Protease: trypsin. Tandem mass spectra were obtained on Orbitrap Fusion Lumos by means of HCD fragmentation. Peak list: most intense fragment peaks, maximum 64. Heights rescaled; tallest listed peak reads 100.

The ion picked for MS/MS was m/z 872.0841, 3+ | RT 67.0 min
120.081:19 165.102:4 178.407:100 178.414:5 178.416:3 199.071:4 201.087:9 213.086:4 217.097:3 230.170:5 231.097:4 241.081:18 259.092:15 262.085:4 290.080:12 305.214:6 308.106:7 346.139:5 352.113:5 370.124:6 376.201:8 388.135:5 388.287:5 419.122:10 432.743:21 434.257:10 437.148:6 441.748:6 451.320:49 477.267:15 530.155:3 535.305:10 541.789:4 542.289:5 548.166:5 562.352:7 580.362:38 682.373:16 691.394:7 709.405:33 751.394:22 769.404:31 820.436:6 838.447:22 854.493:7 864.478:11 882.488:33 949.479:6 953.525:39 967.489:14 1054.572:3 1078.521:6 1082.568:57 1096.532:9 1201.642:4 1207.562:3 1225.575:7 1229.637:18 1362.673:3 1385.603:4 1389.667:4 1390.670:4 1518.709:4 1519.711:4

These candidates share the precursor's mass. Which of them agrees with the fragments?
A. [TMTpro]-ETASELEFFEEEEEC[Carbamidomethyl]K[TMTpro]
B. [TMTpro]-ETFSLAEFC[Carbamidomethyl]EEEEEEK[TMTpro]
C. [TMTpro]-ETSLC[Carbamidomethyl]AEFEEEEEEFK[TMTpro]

Answer: B
Matching b and y ions: 3 for A, 18 for B and 4 for C.

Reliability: 99%
Ions assigned:
| m/z | ion |
|---|---|
| 120.081 | Imm-F |
| 201.087 | internal AE |
| 231.097 | internal EE-CO |
| 241.081 | internal EE-H2O |
| 259.092 | internal EE |
| 262.085 | internal C[Carbamidomethyl]E-CO |
| 290.080 | internal C[Carbamidomethyl]E |
| 305.214 | tag ion |
| 308.106 | internal FC[Carbamidomethyl] |
| 370.124 | internal EEE-H2O |
| 388.135 | internal EEE |
| 419.122 | internal C[Carbamidomethyl]EE |
| 434.257 | b1 |
| 437.148 | internal EFC[Carbamidomethyl] |
| 451.320 | y1 |
| 535.305 | b2 |
| 548.166 | internal C[Carbamidomethyl]EEE |
| 562.352 | y2-H2O |
| 580.362 | y2 |
| 682.373 | b3 |
| 691.394 | y3-H2O |
| 709.405 | y3 |
| 751.394 | b4-H2O |
| 769.404 | b4 |
| 820.436 | y4-H2O |
| 838.447 | y4 |
| 854.493 | a5 |
| 864.478 | b5-H2O |
| 882.488 | b5 |
| 949.479 | y5-H2O |
| 953.525 | b6 |
| 967.489 | y5 |
| 1054.572 | a7 |
| 1078.521 | y6-H2O |
| 1082.568 | b7 |
| 1096.532 | y6 |
| 1201.642 | a8 |
| 1207.562 | y7-H2O |
| 1225.575 | y7 |
| 1229.637 | b8 |
| 1385.603 | y8 |
| 1389.667 | b9 |
| 1390.670 | b9 isotope |
| 1518.709 | b10 |
| 1519.711 | b10 isotope |